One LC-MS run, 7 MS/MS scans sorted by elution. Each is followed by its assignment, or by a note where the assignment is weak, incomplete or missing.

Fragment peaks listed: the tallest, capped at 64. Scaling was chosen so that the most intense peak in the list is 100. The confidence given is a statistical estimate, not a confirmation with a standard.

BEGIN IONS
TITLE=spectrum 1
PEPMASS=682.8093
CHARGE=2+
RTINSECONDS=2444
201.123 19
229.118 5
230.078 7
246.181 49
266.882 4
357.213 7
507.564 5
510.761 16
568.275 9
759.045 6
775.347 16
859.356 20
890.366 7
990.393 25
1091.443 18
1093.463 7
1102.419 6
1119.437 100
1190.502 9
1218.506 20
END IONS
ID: no confident match

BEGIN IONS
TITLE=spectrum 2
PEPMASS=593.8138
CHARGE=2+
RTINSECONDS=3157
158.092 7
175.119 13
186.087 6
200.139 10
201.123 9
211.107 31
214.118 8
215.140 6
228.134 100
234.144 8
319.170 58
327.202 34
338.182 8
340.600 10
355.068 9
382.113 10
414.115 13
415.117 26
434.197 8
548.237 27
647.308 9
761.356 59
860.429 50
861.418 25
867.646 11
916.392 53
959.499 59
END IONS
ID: VQVVNVNN[Deamidated]GSR
How sure: high
Also possible: nothing close
Precursor mass error: +2.4 ppm
Backbone bonds with an ion: 8 of 10
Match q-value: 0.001
Stretches of unproven order: V1-Q2, G9-S10
Interpreted peaks: y1-NH3 158.092, y1 175.119, a2 200.139, b2-NH3 211.107, internal-VN 214.118, b2 228.134, y3 319.170, b3 327.202, y4 434.197, y5 548.237, y6 647.308, y7 761.356, y8 860.429, y9 959.499

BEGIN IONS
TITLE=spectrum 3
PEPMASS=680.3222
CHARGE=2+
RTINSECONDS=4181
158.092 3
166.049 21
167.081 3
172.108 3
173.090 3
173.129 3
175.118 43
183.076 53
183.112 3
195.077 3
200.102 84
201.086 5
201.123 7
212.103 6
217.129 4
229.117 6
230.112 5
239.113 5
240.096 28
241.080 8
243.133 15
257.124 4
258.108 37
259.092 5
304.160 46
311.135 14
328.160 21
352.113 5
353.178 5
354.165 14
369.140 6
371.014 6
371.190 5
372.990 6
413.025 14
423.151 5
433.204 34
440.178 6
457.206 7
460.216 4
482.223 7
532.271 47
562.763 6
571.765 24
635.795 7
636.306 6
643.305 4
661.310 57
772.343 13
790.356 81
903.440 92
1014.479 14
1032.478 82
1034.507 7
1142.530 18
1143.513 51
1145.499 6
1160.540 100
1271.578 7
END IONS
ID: AQQELEEAE[Methyl]E[Methyl]R
How sure: medium
Also possible: AQQELEE[Methyl]AE[Methyl]ER - very low
Localization is not certain.
Interpreted peaks, assuming the first: y1-NH3 158.092, a2 172.108, internal-EA-CO 173.090, y1 175.118, b2-NH3 183.076, b2 200.102, internal-EA 201.086, internal-QE-CO 230.112, internal-QE-H2O 240.096, internal-EE-H2O 241.080, internal-EL 243.133, internal-QQ 257.124, internal-QE 258.108, internal-EE 259.092, b3-NH3 311.135, b3 328.160, internal-QEL-H2O 353.178, internal-QEL 371.190, b4-NH3 440.178, b4 457.206, y4 532.271, y9-H2O++ 571.765, y10-H2O++ 635.795, y5-H2O 643.305, y5 661.310, y6-H2O 772.343, y6 790.356, y7 903.440, y8-H2O 1014.479, y8 1032.478, y9-H2O 1142.530, y9-NH3 1143.513, y9 1160.540, y10-NH3 1271.578

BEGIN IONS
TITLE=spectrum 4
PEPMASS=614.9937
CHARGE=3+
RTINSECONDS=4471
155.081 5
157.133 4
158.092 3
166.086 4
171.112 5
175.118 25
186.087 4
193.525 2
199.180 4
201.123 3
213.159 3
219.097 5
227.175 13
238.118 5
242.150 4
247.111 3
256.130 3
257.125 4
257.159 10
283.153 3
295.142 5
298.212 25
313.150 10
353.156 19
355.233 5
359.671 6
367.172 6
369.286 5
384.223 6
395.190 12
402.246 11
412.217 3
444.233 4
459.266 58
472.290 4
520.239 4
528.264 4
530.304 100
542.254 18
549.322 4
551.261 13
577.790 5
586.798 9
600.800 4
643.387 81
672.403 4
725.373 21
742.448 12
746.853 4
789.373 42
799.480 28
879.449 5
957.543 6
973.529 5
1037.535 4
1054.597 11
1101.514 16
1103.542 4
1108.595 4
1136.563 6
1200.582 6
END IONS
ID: VM[Oxidation]M[Oxidation]RPAAPGTGVIAGGAVR
How sure: medium
Also possible: VM[Oxidation]MRP[Oxidation]AAPGTGVIAGGAVR - very low
Localization is not certain.
Interpreted peaks, assuming the first: internal-PG 155.081, y1-NH3 158.092, internal-AV 171.112, y1 175.118, internal-AGG 186.087, internal-VI 213.159, internal-PGT-H2O 238.118, internal-IAG 242.150, b2 247.111, internal-PGT 256.130, internal-AGGA 257.125, y2-NH3 257.159, internal-PGTG 313.150, b6++ 359.671, b7++ 395.190, y4 402.246, internal-PGTGV 412.217, y5 459.266, y6 530.304, b11-H2O++ 542.254, b11++ 551.261, b12++ 600.800, y7 643.387, b7-CH4SO 725.373, y8 742.448, b7 789.373, y9 799.480, b9-CH4SO 879.449, y11 957.543, y12 1054.597, b11 1101.514, b12 1200.582

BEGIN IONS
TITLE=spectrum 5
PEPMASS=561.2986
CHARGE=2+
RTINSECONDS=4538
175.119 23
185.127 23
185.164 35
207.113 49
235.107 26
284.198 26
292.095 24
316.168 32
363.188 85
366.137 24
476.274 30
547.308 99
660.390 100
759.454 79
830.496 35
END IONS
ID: GSM[Oxidation]AVLAISEK
How sure: high
Also possible: nothing close
Precursor mass error: +2.5 ppm
Backbone bonds with an ion: 6 of 10
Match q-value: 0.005
Cleavage: one end was not made by the enzyme
Stretches of unproven order: G1-M3, S9-K11
Interpreted peaks: internal-LA 185.127, internal-AVL 284.198, b3 292.095, y3 363.188, y4 476.274, y5 547.308, y6 660.390, y7 759.454, y8 830.496

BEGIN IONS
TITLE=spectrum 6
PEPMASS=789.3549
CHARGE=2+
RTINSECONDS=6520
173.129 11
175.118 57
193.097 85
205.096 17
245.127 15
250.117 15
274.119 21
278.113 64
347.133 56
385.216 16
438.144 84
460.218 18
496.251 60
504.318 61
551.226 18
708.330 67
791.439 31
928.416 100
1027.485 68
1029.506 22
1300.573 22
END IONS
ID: [Carbamidomethyl]-YGC[Carbamidomethyl]IVGYPDGTYR
How sure: medium
Also possible: nothing close
Interpreted peaks: y1 175.118, a1 193.097, a2 250.117, internal-C[Carbamidomethyl]I 274.119, b2 278.113, b3 438.144, y4 496.251, b4 551.226, y6 708.330, y8 928.416, y9 1027.485

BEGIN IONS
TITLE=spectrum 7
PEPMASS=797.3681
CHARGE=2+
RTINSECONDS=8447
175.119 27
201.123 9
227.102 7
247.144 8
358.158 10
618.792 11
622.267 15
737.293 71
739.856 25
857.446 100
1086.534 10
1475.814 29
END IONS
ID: DIELEDPLENTGAR with a sodium ion in place of a proton (+21.982 Da); the site is not settled
How sure: low
Also possible: nothing close
Interpreted peaks: y1 175.119, a2 201.123, b3 358.158, y11++ 618.792, b5 622.267, b6 737.293, y13++ 739.856, y8 857.446

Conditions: Sample details: organism: Trichodesmium; material: colonies of mixed morphology; setting: open ocean surface, subtropical Atlantic; extract: SDS protein extract, tryptic digest. Peptides were produced with trypsin as the protease. Data acquired on Q Exactive HF.